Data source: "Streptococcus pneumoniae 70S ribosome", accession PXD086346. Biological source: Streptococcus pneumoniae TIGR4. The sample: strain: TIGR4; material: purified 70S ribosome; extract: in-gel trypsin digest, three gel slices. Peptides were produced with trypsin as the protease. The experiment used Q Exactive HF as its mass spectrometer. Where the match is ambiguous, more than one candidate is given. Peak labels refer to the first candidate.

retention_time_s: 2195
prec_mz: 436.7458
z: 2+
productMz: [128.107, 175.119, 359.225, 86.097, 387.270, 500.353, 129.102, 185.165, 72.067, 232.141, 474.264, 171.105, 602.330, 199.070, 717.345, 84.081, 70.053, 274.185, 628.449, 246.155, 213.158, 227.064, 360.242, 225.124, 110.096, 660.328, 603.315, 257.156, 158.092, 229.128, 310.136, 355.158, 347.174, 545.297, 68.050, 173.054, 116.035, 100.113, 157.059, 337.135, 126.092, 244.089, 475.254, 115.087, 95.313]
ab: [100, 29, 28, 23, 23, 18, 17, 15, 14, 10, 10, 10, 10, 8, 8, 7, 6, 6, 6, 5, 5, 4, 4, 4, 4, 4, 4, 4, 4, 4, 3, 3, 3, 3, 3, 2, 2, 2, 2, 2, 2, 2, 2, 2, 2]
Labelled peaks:
ion	m/z
y1 +R	175.119
y2 +A	246.155
y4 +ID	474.264
y6 +AD	660.328
b2 +VI	213.158
y1-NH3	158.092
y2-NH3	229.128
a2	185.165
imm(L/I)	86.097
What it could be:
- VIADIDAR (0.95)
Intensity explained: 23% | Cleavages seen: 4 of 7 | Protein match: Preprotein translocase subunit SecB (AZJ28_01965, A0A064C2V6) | Residues: 65-72 | Taxon: Streptococcus pneumoniae | Measured neutral mass: 871.477 Da | Order not shown by the fragments: V1-I2, A3-D4, I5-D6